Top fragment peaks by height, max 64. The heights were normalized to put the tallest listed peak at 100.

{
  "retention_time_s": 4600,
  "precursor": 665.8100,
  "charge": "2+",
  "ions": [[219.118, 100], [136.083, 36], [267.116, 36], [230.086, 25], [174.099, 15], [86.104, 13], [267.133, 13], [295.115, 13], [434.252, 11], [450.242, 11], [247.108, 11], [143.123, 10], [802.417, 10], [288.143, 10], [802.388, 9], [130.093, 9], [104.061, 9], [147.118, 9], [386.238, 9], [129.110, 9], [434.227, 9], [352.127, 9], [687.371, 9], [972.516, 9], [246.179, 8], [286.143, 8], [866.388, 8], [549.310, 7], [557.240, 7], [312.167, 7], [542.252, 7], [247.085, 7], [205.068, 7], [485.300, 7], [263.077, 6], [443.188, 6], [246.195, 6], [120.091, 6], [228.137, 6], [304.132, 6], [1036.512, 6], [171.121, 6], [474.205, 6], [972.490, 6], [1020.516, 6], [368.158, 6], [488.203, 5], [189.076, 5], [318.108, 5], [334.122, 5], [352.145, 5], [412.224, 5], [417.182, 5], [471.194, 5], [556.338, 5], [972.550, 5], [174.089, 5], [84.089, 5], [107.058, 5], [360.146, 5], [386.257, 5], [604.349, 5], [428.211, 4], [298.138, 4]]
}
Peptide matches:
1. YMGIDMAVGM[Oxidation]VK	0.50
2. YMGIDM[Oxidation]AVGMVK	0.45
Protein's organism: Helicobacter pylori; Neutral mass: 1329.605 Da
Labelled peaks (best match): 147.118 = y1; 246.179 = y2; 267.116 = a2; 295.115 = b2; 334.122 = b3-H2O; 352.127 = b3; 386.238 = y4-CH4SO; 450.242 = y4; 549.310 = y5; 556.338 = y6-CH4SO; 802.417 = y8-CH4SO; 866.388 = y8; 972.516 = y10-CH4SO; 1036.512 = y10

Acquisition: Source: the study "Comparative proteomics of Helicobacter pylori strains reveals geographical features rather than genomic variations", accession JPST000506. Proteins were subjected to digestion with trypsin.